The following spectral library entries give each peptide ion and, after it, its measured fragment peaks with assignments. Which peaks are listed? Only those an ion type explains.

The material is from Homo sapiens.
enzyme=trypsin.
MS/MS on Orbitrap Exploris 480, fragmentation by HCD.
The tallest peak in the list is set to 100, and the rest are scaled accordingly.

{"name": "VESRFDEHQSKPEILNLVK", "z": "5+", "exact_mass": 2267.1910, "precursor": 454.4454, "mz": [120.081, 129.102, 130.086, 147.113, 201.123, 229.118, 246.181, 359.265, 463.290, 473.309, 512.291, 561.611, 586.393, 619.320, 626.370, 672.321, 699.476, 785.370, 925.573], "h": [80, 88, 75, 93, 100, 40, 39, 35, 34, 32, 36, 38, 32, 32, 37, 23, 25, 31, 29], "ann": ["imm F", "y1-18", "y1-17", "y1", "a2", "b2", "y2", "y3", "y8^2+", "y4", "y13^3+", "b14^3+", "y5", "b5", "y11-17^2+", "b11^2+", "y6", "b13^2+", "y8"]}
Match probability: 99%

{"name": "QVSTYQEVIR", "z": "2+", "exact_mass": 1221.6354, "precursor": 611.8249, "mz": [136.076, 175.119, 200.139, 210.124, 211.108, 228.134, 288.203, 404.222, 516.315, 602.820, 644.373, 807.437, 908.482, 995.515], "h": [31, 22, 38, 18, 10, 18, 7, 7, 16, 85, 38, 26, 16, 100], "ann": ["imm Y", "y1", "a2", "b2-18", "b2-17", "b2", "y2", "y6^2+", "y4", "parent-18^2+", "y5", "y6", "y7", "y8"]}
Match probability: 99%